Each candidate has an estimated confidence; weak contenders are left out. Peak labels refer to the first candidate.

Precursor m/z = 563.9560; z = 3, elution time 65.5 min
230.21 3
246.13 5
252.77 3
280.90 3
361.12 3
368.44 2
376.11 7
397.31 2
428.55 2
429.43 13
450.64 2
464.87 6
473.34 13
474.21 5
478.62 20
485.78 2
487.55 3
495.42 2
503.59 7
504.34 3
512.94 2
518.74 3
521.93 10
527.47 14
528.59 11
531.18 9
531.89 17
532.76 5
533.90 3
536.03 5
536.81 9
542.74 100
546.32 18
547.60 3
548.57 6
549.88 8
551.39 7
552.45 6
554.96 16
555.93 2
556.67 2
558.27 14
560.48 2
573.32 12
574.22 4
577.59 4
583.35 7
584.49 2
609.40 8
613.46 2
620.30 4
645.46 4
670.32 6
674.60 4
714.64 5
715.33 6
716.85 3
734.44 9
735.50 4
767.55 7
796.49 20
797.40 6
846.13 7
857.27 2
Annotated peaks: 478.62 = b6^2, 558.27 = prec-18^3, 429.43 = b5^2, 473.34 = y2, 573.32 = b3, 734.44 = y4, 474.21 = y2+i, 574.22 = b3+i, 735.50 = y4+i, 620.30 = y3, 361.12 = b1, 857.27 = b5
Peptide candidates:
1) [TMT6plex]-MPDM[Oxidation]HVNM[Oxidation]PK[TMT6plex] | 75%
2) [TMT6plex]-M[Oxidation]PDMHVNM[Oxidation]PK[TMT6plex] | 25%
These differ only in where the modification sits.
Source protein: Neuroblast differentiation-associated protein AHNAK (AHNAK, Q09666) | Position in protein: 3283-3292 | Measured neutral mass: 1688.846 Da

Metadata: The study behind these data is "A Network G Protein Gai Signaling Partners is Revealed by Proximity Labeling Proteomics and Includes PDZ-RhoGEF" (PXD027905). The biological material was derived from Homo sapiens. The sample was digested using trypsin. Mass spectrometer Orbitrap Fusion, fragmentation CID. Fragment masses are of low resolution, good to about 0.5 m/z.